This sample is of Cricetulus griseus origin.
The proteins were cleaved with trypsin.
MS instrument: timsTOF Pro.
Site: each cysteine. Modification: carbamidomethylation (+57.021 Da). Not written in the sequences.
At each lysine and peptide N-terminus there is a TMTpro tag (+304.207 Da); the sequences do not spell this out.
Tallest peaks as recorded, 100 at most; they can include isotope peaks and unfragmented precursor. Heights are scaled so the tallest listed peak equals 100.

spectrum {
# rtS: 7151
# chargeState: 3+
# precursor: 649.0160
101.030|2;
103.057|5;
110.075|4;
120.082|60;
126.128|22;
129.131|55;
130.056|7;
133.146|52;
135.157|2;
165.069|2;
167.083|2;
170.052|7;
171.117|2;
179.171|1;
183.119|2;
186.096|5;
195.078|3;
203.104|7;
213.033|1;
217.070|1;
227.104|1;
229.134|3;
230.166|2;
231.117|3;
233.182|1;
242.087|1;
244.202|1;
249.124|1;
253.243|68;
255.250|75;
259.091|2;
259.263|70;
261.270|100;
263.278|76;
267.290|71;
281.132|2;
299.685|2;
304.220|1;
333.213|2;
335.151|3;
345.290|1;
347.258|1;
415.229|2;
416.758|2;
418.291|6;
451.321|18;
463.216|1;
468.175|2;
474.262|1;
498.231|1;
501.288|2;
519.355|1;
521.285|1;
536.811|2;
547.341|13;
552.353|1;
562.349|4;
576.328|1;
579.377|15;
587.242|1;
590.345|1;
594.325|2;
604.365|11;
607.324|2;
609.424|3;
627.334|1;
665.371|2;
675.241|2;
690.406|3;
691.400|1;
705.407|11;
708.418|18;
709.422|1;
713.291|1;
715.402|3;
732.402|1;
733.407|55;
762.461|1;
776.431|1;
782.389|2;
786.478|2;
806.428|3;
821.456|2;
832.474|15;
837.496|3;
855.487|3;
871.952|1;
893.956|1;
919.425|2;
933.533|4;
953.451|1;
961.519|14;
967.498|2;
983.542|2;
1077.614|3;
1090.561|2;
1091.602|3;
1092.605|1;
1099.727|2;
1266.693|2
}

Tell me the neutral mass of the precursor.
1944.026 Da [(m/z − 1.00728) × 3].

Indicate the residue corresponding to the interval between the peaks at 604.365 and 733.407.
The interval measures 129.042 and matches glutamate (E), residue mass 129.043.

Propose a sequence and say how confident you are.
LEGEVEEFEQK
Est. probability: 0.99
Close rivals: nothing close

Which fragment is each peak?
  120.08 imm(F)
  126.13 tag reporter
  129.13 tag reporter
  133.15 tag reporter
  135.16 tag reporter
  451.32 y1
  519.36 a2
  547.34 b2
  562.35 y2-NH3
  579.38 y2
  604.37 b3
  690.41 y3-H2O
  691.40 y3-NH3
  705.41 a4
  708.42 y3
  709.42 y3 M+1
  715.40 b4-H2O
  733.41 b4
  832.47 b5
  855.49 y4
  961.52 b6
  967.50 y5-NH3
  1090.56 b7

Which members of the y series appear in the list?
y1, y2, y3 and y4.

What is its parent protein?
Bone marrow stromal antigen 2 (Bst2, Q6WRU0), residues 155 to 165 (shared; other genes: 1).